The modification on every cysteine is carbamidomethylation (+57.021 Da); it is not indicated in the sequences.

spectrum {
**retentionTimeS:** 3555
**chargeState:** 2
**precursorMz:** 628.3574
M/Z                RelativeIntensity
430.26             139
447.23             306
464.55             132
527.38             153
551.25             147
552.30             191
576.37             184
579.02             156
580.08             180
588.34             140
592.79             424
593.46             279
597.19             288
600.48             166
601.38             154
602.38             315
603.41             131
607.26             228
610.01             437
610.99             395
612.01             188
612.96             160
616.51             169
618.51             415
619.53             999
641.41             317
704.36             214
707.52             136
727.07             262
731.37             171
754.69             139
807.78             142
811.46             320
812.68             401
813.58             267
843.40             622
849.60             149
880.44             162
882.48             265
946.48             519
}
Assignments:
- y4, 430.26
- y5 +P, 527.38
- y6 +N, 641.41
- y8 +GL, 811.46
- y9 +A, 882.48
- b6-H2O, 597.19
- p-H2O^2+, 619.53
Proposed peptide: EMLAGLNPVAIK
Assignment confidence: secure
Molecular formula: C56H98N14O16S; Calculated monoisotopic mass: 1254.7006 Da; Error: -0.3 ppm; Explained intensity: 23%; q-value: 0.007; Measured neutral mass: 1254.700 Da; Order not fixed by the main ion series: E1-L3, G5-L6, V9-K12

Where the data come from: Cleaved with trypsin. The fragments were produced by CID. The fragment scans are low resolution (about ±0.5 m/z).